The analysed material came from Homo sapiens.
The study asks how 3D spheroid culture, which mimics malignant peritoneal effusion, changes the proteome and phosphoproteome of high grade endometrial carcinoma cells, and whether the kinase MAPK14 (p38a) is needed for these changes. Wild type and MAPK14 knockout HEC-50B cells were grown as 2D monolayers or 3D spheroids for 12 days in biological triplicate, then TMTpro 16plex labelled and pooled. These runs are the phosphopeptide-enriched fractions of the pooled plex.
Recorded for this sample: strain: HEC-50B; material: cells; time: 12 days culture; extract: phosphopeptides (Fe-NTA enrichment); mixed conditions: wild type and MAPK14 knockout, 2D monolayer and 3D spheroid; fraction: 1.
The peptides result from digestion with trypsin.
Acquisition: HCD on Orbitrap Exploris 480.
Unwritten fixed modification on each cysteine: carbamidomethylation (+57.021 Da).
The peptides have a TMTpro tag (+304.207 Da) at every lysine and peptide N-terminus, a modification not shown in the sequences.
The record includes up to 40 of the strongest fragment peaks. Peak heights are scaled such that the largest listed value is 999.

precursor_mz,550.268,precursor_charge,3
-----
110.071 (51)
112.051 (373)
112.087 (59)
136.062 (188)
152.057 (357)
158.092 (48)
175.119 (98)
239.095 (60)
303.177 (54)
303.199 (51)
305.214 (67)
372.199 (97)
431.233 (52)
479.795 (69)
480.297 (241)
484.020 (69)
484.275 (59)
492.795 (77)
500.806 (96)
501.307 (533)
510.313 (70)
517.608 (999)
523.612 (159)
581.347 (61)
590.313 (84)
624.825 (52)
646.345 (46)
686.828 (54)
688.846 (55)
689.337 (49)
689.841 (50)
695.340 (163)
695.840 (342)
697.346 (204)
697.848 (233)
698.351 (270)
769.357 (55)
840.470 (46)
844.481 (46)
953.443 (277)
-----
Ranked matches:
#1 HRPSAGGPDS[+79.9663]AGR (confidence 0.99)
Formula: C58[13C]7H107N22[15N]2O24P
Monoisotopic mass: 1647.7803 Da
Matched intensity: 35%
Protein's organism: Homo sapiens
Order not shown by the fragments: H1-G7, P8-D9, A11-G12
Peak annotations:
-----
110.071 (51) imm(H)
112.051 (373) ?
112.087 (59) imm(R-NH3)
136.062 (188) ?
152.057 (357) ?
158.092 (48) y1-NH3
175.119 (98) y1
239.095 (60) ?
303.177 (54) y3
303.199 (51) ?
305.214 (67) intact tag
372.199 (97) y4-H3PO4
431.233 (52) ?
479.795 (69) ?
480.297 (241) ?
484.020 (69) ?
484.275 (59) b7++
492.795 (77) ?
500.806 (96) ?
501.307 (533) ?
510.313 (70) ?
517.608 (999) parent-H3PO4+++
523.612 (159) ?
581.347 (61) b2-NH3
590.313 (84) b9++
624.825 (52) b10-H3PO4++
646.345 (46) ?
686.828 (54) ?
688.846 (55) b12-H3PO4++
689.337 (49) ?
689.841 (50) ?
695.340 (163) ?
695.840 (342) ?
697.346 (204) ?
697.848 (233) ?
698.351 (270) ?
769.357 (55) y9-H3PO4
840.470 (46) ?
844.481 (46) ?
953.443 (277) y11-H3PO4
-----